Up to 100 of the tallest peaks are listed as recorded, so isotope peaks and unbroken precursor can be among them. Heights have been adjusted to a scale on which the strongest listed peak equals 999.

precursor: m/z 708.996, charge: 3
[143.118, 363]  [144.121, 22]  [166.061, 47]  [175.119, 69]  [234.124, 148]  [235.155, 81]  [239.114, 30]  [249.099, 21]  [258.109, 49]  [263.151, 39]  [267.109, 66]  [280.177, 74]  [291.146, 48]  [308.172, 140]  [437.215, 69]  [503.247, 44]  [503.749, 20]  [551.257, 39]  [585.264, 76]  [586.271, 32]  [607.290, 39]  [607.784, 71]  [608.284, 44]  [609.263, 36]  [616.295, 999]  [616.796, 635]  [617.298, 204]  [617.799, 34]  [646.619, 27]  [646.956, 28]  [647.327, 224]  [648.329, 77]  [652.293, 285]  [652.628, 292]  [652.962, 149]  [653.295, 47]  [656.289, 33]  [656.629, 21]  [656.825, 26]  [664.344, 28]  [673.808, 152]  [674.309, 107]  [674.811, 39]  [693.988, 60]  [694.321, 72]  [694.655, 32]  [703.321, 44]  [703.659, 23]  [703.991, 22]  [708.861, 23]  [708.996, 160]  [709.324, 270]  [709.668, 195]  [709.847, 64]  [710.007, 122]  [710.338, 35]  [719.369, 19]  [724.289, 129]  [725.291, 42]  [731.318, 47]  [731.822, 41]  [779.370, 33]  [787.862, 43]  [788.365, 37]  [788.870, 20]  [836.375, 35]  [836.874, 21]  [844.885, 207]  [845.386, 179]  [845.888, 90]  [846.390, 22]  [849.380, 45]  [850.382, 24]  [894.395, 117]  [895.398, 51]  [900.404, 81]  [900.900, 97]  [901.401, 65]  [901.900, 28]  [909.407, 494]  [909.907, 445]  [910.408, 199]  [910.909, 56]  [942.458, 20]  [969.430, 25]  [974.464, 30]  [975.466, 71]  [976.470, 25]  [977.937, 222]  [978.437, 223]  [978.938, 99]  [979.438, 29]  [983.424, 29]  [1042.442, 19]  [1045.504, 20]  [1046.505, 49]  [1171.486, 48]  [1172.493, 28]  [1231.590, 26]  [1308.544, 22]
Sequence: (cam)-IHENIDDPERSDHFSTR
ID confidence: weak, 55%
Could also be: IH(cam)ENIDDPERSDHFSTR (very weak, 20%)
Precursor neutral mass: 2123.966 Da
Peak annotations (first sequence): [(175.119, "y1"), (647.327, "y5"), (849.380, "y7"), (503.247, "y8(2+)"), (1231.590, "y10"), (616.295, "y10(2+)"), (673.808, "y11(2+)"), (731.318, "y12(2+)"), (787.862, "y13(2+)"), (844.885, "y14(2+)"), (909.407, "y15(2+)"), (977.937, "y16(2+)"), (652.293, "y16(3+)"), (308.172, "b2"), (437.215, "b3"), (551.257, "b4"), (664.344, "b5"), (779.370, "b6"), (894.395, "b7"), (607.290, "y10-H2O(2+)"), (607.784, "y10-NH3(2+)"), (836.375, "y14-NH3(2+)"), (900.404, "y15-H2O(2+)"), (900.900, "y15-NH3(2+)"), (969.430, "y16-NH3(2+)"), (143.118, "a1"), (280.177, "a2"), (703.321, "prec-NH3(3+)"), (708.996, "prec(3+)"), (239.114, "int(HE-CO)"), (249.099, "int(HE-H2O)"), (267.109, "int(HE)"), (585.264, "int(PERSD)"), (144.121, "a1 iso1"), (503.749, "y8(2+) iso1"), (586.271, "int(PERSD) iso1"), (608.284, "y10-NH3(2+) iso1"), (616.796, "y10(2+) iso1"), (617.298, "y10(2+) iso2"), (617.799, "y10(2+) iso3"), (648.329, "y5 iso1"), (652.628, "y16(3+) iso1"), (652.962, "y16(3+) iso2"), (653.295, "y16(3+) iso3"), (674.309, "y11(2+) iso1"), (674.811, "y11(2+) iso2"), (703.659, "prec-NH3(3+) iso1"), (703.991, "prec-NH3(3+) iso2"), (709.324, "prec(3+) iso1"), (731.822, "y12(2+) iso1"), (788.365, "y13(2+) iso1"), (788.870, "y13(2+) iso2"), (836.874, "y14-NH3(2+) iso1"), (845.386, "y14(2+) iso1"), (845.888, "y14(2+) iso2"), (846.390, "y14(2+) iso3"), (850.382, "y7 iso1"), (895.398, "b7 iso1"), (901.401, "y15-NH3(2+) iso1"), (901.900, "y15-NH3(2+) iso2"), (909.907, "y15(2+) iso1"), (910.408, "y15(2+) iso2"), (910.909, "y15(2+) iso3"), (978.437, "y16(2+) iso1"), (978.938, "y16(2+) iso2"), (979.438, "y16(2+) iso3")]

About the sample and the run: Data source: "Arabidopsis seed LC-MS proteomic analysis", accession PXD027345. Source organism: Arabidopsis thaliana. The sample: strain: Columbia-0; material: germinating seeds; genotype: wild type; extract: total protein, chloroform/methanol precipitation, tryptic digest. For digestion, trypsin was used. The peptide ions were fragmented by HCD; the mass spectrometer was Q Exactive HF.